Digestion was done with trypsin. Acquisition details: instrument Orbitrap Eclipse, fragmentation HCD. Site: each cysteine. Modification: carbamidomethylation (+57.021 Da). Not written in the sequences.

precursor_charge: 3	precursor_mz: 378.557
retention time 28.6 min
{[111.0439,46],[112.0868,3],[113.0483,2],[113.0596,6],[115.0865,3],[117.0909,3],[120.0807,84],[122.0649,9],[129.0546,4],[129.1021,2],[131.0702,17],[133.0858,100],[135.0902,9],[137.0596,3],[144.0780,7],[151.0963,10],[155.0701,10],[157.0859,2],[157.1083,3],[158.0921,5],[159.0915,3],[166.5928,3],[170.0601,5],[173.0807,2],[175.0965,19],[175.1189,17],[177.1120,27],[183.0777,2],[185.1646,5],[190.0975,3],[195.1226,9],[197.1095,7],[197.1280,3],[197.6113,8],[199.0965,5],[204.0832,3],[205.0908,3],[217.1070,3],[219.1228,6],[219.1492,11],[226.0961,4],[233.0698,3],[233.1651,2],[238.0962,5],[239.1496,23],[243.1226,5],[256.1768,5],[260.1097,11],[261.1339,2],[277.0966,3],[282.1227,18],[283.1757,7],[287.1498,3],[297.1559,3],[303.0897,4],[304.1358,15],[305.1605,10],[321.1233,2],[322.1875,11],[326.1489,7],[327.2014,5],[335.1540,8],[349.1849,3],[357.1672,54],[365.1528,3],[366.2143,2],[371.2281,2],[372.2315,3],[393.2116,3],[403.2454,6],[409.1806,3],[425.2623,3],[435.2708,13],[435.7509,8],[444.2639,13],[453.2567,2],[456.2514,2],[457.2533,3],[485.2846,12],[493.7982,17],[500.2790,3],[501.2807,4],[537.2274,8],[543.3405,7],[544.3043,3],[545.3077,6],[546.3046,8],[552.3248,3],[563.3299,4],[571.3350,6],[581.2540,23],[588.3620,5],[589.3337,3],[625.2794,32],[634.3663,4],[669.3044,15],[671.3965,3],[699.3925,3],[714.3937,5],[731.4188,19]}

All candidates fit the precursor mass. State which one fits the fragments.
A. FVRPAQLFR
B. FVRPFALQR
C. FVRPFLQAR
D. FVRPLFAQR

Select A (FVRPAQLFR). In terms of matched b and y ions, the counts are 12 for A, 7 for B, 7 for C and 7 for D.

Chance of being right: 0.99
Matched peaks: 112.0868 -> imm(R-NH3), 120.0807 -> imm(F), 157.1083 -> y1-H2O, 158.0921 -> y1-NH3, 175.1189 -> y1, 219.1492 -> a2, 297.1559 -> internal PAQ, 305.1605 -> y2-NH3, 322.1875 -> y2, 366.2143 -> y6 2+, 403.2454 -> b3, 435.2708 -> y3, 435.7509 -> y7-NH3 2+, 444.2639 -> y7 2+, 453.2567 -> internal RPAQ, 485.2846 -> y8-NH3 2+, 493.7982 -> y8 2+, 543.3405 -> a5, 546.3046 -> y4-NH3, 563.3299 -> y4, 571.3350 -> b5, 634.3663 -> y5, 671.3965 -> a6, 699.3925 -> b6, 714.3937 -> y6-NH3, 731.4188 -> y6